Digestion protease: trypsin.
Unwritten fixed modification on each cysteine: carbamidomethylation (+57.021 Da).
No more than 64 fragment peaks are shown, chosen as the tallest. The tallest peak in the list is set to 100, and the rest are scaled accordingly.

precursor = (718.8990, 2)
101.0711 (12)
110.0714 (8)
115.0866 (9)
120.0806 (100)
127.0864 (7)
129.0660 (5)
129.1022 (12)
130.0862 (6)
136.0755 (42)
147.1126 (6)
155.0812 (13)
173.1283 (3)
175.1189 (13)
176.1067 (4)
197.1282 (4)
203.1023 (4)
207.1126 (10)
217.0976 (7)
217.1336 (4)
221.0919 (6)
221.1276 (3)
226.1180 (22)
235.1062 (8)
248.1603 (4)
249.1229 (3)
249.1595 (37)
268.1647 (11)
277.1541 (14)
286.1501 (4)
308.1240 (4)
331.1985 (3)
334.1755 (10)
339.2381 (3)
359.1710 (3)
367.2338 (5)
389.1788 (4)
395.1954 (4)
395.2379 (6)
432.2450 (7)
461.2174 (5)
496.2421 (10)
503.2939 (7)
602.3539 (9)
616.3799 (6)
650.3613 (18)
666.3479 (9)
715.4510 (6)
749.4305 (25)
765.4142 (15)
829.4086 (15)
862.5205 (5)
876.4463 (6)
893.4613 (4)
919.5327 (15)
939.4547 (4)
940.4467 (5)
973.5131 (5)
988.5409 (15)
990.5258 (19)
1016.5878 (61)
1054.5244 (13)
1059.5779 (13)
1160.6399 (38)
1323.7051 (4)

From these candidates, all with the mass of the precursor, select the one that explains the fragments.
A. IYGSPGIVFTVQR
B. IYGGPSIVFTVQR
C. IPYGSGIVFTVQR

Answer A: IYGSPGIVFTVQR. A count of matched b and y ions gives 11 for A, 9 for B and 7 for C.

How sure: 99%
Annotated peaks: {"101.0711": "immonium Q", "120.0806": "immonium F", "127.0864": "int PG-CO", "136.0755": "immonium Y", "155.0812": "int PG", "175.1189": "y1", "221.0919": "int YG", "221.1276": "int FT-CO", "249.1229": "int FT", "249.1595": "a2", "268.1647": "int PGI", "277.1541": "b2", "286.1501": "y2-NH3", "308.1240": "int YGS", "334.1755": "b3", "367.2338": "int PGIV", "503.2939": "y4", "650.3613": "y5", "749.4305": "y6", "862.5205": "y7", "919.5327": "y8", "1016.5878": "y9", "1160.6399": "y11", "1323.7051": "y12"}
Probably co-isolated: FSFPQYGLTM(ox)TK, charge 2, m/z 718.35; its peaks: y1 147.1126, b2 235.1062, y2 248.1603, y3 395.1954, y4 496.2421, y6 666.3479, y7 829.4086, y9 1054.5244